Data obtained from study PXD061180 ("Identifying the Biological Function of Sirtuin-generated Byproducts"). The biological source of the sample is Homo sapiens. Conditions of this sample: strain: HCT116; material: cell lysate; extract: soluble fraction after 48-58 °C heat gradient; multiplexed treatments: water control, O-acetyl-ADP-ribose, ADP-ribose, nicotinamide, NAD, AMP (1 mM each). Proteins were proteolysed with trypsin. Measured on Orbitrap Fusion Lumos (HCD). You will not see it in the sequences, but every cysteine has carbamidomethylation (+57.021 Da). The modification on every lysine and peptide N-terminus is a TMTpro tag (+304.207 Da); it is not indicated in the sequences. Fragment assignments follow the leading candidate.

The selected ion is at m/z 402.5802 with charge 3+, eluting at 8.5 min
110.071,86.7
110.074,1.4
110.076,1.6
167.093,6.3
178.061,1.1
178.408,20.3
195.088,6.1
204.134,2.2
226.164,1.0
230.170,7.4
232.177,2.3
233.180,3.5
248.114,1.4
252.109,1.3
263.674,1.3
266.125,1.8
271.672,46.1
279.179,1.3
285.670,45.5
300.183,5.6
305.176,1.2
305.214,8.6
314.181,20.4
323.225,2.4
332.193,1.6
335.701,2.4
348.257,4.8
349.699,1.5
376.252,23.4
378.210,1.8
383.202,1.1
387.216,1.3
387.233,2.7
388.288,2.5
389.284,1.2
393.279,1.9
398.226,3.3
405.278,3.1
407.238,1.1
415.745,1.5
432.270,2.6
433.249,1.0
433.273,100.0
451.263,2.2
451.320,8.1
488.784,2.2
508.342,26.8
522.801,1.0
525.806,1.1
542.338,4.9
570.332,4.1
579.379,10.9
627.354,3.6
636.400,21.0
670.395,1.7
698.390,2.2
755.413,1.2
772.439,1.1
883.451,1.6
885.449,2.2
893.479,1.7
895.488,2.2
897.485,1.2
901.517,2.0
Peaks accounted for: {"y1 +K": 451.320, "y1++": 226.164, "y2 +G": 508.342, "y3 +A": 579.379, "y4 +G": 636.400, "y5++ +H": 387.233, "y6++ +G": 415.745, "b1 +A": 376.252, "b2 +G": 433.273, "b3 +H": 570.332, "b3++": 285.670, "b4 +G": 627.354, "b4++": 314.181, "b5 +A": 698.390, "b5++": 349.699, "b6 +G": 755.413, "b6++": 378.210, "b4-H2O++": 305.176, "a1": 348.257, "a2": 405.278, "a3": 542.338, "a5": 670.395, "internal GH-CO": 167.093, "internal GH": 195.088, "internal GHG": 252.109, "internal HGA": 266.125, "Imm-H": 110.071, "tag ion": 305.214}
First choice: AGHGAGK
ID confidence: almost certain, 99%
Modifications: only the fixed ones | Formula: C40[13C]14H90N12[15N]4O14 | Calculated mass: 1204.7174 Da | Explained intensity: 75% | Bonds covered: 6 of 6 | Protein's organism: Homo sapiens | Order not fixed by the main ion series: none